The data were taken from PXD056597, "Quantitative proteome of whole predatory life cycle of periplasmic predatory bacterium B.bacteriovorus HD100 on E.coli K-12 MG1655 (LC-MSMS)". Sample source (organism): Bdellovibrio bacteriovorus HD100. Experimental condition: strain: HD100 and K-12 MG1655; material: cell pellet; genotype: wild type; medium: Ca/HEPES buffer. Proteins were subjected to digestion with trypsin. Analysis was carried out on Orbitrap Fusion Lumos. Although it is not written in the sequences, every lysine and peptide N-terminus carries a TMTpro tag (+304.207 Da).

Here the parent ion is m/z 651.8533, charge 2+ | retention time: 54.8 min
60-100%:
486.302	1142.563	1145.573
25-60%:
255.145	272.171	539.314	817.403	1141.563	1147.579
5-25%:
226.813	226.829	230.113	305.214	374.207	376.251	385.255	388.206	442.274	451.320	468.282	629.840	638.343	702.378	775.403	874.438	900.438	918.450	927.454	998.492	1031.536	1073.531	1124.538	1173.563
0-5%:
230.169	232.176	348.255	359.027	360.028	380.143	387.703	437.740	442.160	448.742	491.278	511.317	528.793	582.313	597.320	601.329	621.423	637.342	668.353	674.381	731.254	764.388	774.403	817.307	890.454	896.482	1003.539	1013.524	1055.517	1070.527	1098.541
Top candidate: AYYDTIPR 99%
Mods: only the fixed ones; Molecular formula: C54[13C]7H92N12[15N]2O17; Monoisotopic mass: 1301.6940 Da; Precursor error: -1.5 ppm; Backbone bonds with an ion: 6 of 7; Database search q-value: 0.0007; From protein: Maltose/maltodextrin transport system permease protein MalG (malG, Q6MNM1); Protein's organism: Bdellovibrio bacteriovorus; Observed mass: 1301.692 Da; Order not fixed by the main ion series: P7-R8
What each peak is: 272.17 is y2; 385.26 is y3; 486.30 is y4; 601.33 is y5; 764.39 is y6; 927.45 is y7; 376.25 is b1; 539.31 is b2; 702.38 is b3; 817.40 is b4; 918.45 is b5; 1031.54 is b6; 255.15 is y2-NH3; 900.44 is b5-H2O; 1013.52 is b6-H2O; 348.26 is a1; 511.32 is a2; 674.38 is a3; 890.45 is a5; 1003.54 is a6; 380.14 is YDT internal; 442.16 is YYD internal; 305.21 is cleaved tag